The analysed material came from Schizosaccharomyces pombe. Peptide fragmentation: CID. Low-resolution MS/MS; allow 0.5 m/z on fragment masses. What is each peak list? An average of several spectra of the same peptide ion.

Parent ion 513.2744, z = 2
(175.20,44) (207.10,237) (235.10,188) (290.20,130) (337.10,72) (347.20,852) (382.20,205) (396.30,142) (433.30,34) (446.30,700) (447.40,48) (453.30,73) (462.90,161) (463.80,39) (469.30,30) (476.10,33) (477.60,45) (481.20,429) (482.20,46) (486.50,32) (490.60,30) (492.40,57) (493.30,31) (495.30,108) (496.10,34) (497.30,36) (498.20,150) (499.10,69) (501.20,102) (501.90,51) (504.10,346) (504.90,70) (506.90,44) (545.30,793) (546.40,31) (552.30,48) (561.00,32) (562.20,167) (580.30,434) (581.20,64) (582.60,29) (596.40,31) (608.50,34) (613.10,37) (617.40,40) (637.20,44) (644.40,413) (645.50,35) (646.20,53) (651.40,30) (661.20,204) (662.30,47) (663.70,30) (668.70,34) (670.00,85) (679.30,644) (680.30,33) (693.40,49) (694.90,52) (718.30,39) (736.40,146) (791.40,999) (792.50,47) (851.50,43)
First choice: SFFVVVGDR
Conf.: firm
Molecular formula: C48H72N12O13
Matched intensity: 78%
Cleavages seen: 7 of 8
Source protein: RNA cytidine acetyltransferase (nat10, P87115)
Position in protein: 24-32
Taxon: Schizosaccharomyces pombe
Stretches of unproven order: S1-F2
Annotation:
175.20	y1
207.10	a2
235.10	b2
290.20	y2
347.20	y3
382.20	b3
396.30	y7 2+
446.30	y4
447.40	y4 iso1
481.20	b4
482.20	b4 iso1
504.10	precursor-H2O 2+
545.30	y5
546.40	y5 iso1
552.30	a5
562.20	b5-H2O
580.30	b5
581.20	b5 iso1
644.40	y6
645.50	y6 iso1
651.40	a6
679.30	b6
680.30	b6 iso1
718.30	b7-H2O
736.40	b7
791.40	y7
792.50	y7 iso1
851.50	b8